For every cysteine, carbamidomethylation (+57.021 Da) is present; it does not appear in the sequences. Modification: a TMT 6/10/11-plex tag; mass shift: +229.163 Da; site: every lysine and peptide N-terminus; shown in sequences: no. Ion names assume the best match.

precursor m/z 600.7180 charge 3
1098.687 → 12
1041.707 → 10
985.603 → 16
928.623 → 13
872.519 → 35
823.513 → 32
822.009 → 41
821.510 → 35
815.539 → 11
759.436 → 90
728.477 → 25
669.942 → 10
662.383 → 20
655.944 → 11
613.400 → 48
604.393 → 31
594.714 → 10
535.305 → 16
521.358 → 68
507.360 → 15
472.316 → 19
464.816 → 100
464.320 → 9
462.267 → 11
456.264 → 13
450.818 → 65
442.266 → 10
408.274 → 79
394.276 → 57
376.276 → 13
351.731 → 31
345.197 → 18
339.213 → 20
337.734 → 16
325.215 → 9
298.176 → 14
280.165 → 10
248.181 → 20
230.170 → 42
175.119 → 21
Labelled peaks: 175.119 [y1], 462.267 [y4], 662.383 [y6], 759.436 [y7], 872.519 [y8], 985.603 [y9], 1098.687 [y10], 728.477 [y11++], 345.197 [b1], 351.731 [b2++], 815.539 [b3], 408.274 [b3++], 928.623 [b4], 464.816 [b4++], 1041.707 [b5], 521.358 [b5++], 613.400 [b7++], 669.942 [b8++], 604.393 [b7-H2O++], 594.714 [prec-H2O+++], 280.165 [LPS-H2O internal], 298.176 [LPS internal], 230.170 [cleaved tag]
Top hit: DKLILPSIISSR - very strong, 99%
PTMs: only the fixed ones; Calculated monoisotopic mass: 1799.1286 Da; Cleavages seen: 9 of 11; Source protein: Methanethiol oxidase (Selenbp1, Q8VIF7); Protein positions: 92-103; Order not shown by the fragments: I9-S11

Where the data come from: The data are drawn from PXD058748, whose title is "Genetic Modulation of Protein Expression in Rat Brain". Sampled organism(s): Rattus norvegicus. Conditions of this sample: material: whole brain. The digest was prepared with trypsin. The instrument was Orbitrap Fusion, and the fragmentation method was HCD.